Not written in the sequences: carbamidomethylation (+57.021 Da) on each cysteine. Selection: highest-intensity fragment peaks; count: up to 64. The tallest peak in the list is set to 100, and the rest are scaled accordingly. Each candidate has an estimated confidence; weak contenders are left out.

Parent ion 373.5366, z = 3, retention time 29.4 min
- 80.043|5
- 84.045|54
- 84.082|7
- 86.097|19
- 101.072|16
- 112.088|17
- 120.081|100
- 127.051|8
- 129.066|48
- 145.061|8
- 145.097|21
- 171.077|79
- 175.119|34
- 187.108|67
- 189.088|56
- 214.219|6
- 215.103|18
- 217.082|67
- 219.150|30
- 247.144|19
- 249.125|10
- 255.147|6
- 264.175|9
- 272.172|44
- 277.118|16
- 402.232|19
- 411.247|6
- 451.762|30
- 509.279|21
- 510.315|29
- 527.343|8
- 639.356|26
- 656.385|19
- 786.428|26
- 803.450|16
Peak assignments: 175.119 is y1 | 272.172 is y2 | 527.343 is y4 | 264.175 is y4²⁺ | 656.385 is y5 | 803.450 is y6 | 402.232 is y6²⁺ | 451.762 is y7²⁺ | 509.279 is y8²⁺ | 217.082 is b2 | 255.147 is y2-NH3 | 411.247 is y3-NH3 | 510.315 is y4-NH3 | 639.356 is y5-NH3 | 786.428 is y6-NH3 | 189.088 is a2 | 187.108 is internal DV-CO | 215.103 is internal DV | 219.150 is internal VF-CO | 247.144 is internal VF | 249.125 is internal FE-CO | 277.118 is internal FE | 84.045 is immonium E-H2O | 112.088 is immonium R-NH3 | 120.081 is immonium F
Candidates, best first:
1. TDVFEVRPR | near certain
Calculated mass: 1117.5880 Da
Precursor mass error: -0.0 ppm
Intensity explained: 78%
Cleavages seen: 7 of 8
Observed mass: 1117.588 Da

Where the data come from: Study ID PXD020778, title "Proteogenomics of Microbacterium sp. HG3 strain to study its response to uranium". The sample was prepared from Microbacterium sp. Conditions of this sample: strain: HG3. Proteolysis: trypsin. Note that the instrument was Q Exactive HF.